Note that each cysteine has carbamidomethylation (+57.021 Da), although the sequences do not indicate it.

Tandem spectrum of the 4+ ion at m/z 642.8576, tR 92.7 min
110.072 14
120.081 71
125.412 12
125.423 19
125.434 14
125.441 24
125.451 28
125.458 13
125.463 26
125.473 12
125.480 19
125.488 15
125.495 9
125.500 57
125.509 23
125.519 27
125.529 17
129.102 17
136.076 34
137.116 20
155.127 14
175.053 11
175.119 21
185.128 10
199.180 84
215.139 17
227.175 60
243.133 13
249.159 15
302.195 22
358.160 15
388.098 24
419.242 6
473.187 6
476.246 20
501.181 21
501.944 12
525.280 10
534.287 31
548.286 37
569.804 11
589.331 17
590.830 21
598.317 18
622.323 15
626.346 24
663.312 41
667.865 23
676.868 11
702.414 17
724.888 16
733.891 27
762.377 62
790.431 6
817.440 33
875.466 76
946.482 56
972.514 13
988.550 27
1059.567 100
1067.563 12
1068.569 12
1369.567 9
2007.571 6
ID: KQLLHSCTVIATNILLVDEIMR as its M+1 isotope [highly likely, 90%]
PTMs: only the fixed ones
Molecular formula: C112H195N31O33S2
Calculated monoisotopic mass: 2566.3975 Da
Share of listed intensity explained: 37%
Cleavages seen: 12 of 21
Order taken from the database: K1-V9, I20-M21
Ions assigned: 110.072 [imm(H)], 120.081 [b2-H2O++], 175.119 [y1], 358.160 [int(DEI)], 419.242 [y3], 476.246 [b8-NH3++], 525.280 [b9-H2O++], 534.287 [b9++], 548.286 [y4], 590.830 [b10++], 626.346 [b11++], 663.312 [y5], 667.865 [b12-H2O++], 676.868 [b12++], 724.888 [b13-H2O++], 733.891 [b13++], 762.377 [y6], 790.431 [b14++], 875.466 [y7], 988.550 [y8], 1067.563 [b9], 1068.569 [b9 isotope]

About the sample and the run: The origin of the sample is Homo sapiens. Burkitt lymphoma cell lysates digested; whole proteome and phosphotyrosine-enriched peptides analysed by LC-MS/MS on a Q Exactive. Digestion of the proteins employed trypsin. Fragmentation was done with HCD.